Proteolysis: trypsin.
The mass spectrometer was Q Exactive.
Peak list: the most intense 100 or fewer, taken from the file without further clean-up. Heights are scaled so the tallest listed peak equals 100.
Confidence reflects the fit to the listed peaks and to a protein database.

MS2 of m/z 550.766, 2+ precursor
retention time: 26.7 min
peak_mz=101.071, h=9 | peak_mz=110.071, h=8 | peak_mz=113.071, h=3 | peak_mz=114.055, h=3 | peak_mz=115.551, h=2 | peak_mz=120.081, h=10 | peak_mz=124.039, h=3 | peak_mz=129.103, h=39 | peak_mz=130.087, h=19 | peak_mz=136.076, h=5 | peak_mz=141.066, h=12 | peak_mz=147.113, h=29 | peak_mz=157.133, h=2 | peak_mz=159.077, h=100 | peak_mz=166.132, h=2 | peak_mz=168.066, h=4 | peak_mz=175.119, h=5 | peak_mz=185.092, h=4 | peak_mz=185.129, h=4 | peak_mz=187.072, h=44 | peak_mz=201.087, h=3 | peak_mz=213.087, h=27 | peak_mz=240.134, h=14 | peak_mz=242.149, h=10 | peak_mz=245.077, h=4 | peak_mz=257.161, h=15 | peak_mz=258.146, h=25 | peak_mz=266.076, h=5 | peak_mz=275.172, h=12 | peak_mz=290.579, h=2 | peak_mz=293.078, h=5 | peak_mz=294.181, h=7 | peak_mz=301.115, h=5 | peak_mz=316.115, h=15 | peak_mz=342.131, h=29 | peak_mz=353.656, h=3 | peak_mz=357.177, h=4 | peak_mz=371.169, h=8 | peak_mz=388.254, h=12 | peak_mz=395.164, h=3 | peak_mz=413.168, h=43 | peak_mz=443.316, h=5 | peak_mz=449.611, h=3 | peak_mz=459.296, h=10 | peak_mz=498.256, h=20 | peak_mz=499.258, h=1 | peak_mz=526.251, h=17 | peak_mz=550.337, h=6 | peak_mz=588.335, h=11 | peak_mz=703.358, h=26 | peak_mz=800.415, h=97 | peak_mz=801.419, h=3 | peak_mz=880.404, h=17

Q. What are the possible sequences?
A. DANPDEALQK
Estimated confidence: secure

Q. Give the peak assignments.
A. 159.08 is a2+ | 800.42 is y7+ | 187.07 is b2+ | 413.17 is int(PDEA) | 129.10 is y1-H2O+ | 147.11 is y1+ | 342.13 is int(PDE) | 213.09 is int(PD) | 703.36 is y6+ | 258.15 is y2-NH3+ | 130.09 is y1-NH3+ | 526.25 is int(PDEAL) | 257.16 is y2-H2O+ | 316.12 is int(DEA) | 275.17 is y2+ | 388.25 is y3+ | 588.34 is y5+ | 242.15 is int(LQ) | 459.30 is y4+ | 101.07 is immonium Q | 301.12 is b3+ | 245.08 is int(DE) | 185.13 is int(AL) | 185.09 is int(PD-CO) | 201.09 is int(EA) | 801.42 is y7+ isotope | 157.13 is int(AL-CO)

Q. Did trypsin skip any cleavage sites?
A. No.

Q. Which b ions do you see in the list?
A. b2 and b3.

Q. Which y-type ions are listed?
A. y1, y2, y3, y4, y5, y6 and y7.